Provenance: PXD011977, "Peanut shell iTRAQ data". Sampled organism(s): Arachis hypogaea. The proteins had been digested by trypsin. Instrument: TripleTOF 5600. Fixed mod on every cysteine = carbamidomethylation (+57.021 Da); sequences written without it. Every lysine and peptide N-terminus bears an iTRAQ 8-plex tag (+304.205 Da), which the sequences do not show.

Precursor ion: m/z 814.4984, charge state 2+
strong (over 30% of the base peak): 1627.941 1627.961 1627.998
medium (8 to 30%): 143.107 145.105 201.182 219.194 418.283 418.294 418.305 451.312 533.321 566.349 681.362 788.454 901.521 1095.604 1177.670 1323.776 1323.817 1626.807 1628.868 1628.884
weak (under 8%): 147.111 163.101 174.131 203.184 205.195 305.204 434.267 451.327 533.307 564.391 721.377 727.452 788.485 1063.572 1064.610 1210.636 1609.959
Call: LQGANLYLK (prob. 99%)
Chemical formula: C61[13C]14H126N18[15N]2O19 | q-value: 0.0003
Marked peaks: 451.312 [y1], 564.391 [y2], 727.452 [y3], 418.294 [b1], 788.454 [b5], 901.521 [b6], 1064.610 [b7], 1177.670 [b8], 533.321 [y7-NH3²⁺]